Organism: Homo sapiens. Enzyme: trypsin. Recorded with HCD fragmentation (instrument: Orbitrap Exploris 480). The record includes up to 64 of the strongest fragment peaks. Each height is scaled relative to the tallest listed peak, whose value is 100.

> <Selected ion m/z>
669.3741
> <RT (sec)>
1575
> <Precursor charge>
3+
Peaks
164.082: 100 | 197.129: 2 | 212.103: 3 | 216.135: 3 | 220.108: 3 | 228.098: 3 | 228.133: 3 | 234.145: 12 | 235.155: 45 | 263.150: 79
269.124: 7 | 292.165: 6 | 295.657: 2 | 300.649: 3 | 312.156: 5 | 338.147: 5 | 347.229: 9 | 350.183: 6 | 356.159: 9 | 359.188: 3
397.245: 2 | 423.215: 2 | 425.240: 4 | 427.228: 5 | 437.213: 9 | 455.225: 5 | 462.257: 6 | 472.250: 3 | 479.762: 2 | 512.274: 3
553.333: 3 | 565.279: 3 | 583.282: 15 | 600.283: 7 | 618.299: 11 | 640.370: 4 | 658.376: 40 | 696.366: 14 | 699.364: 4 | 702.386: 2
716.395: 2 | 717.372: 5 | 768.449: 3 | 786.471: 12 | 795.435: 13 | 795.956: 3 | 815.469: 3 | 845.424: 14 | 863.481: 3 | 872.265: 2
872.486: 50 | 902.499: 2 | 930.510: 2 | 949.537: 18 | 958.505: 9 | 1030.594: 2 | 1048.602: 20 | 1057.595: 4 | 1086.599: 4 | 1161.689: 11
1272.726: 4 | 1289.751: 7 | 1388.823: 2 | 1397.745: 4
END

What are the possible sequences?
1. [+26.0157]-HVPGGGSVQIVYKPVDLSK (prob. 85%)

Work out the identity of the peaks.
234.145 [y2 +SK]; 347.229 [y3 +L]; 462.257 [y4 +D]; 658.376 [y6 +PV]; 786.471 [y7 +K]; 949.537 [y8 +Y]; 1048.602 [y9 +V]; 1161.689 [y10 +I]; 1289.751 [y11 +Q]; 1388.823 [y12 +V]; 872.486 [y17²⁺]; 164.082 [b1 +[+26.0157]-H]; 263.150 [b2 +V]; 618.299 [b7]; 717.372 [b8 +V]; 359.188 [b8²⁺]; 845.424 [b9 +Q]; 423.215 [b9²⁺]; 958.505 [b10 +I]; 479.762 [b10²⁺]; 930.510 [b18²⁺]; 216.135 [y2-H2O]; 640.370 [y6-H2O]; 1030.594 [y9-H2O]; 1272.726 [y11-NH3]; 863.481 [y17-H2O²⁺]; 600.283 [b7-H2O]; 300.649 [b7-H2O²⁺]; 699.364 [b8-H2O]; 350.183 [b8-H2O²⁺]; 235.155 [a2]; 197.129 [internal-VP]; 212.103 [internal-PGG]; 228.133 [internal-VQ]; 269.124 [internal-PGGG]; 292.165 [internal-YK]; 312.156 [internal-PVD]; 356.159 [internal-PGGGS]; 425.240 [internal-PVDL]; 455.225 [internal-PGGGSV]; 512.274 [internal-PVDLS]

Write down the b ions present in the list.
b1, b2, b7, b8, b9, b10 and b18.

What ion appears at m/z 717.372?
That peak, m/z 717.372, is b8: the first 8 residues (HVPGGGSV), charge 1+.

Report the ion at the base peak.
That peak, m/z 164.082, is b1: the first residue (H), charge 1+.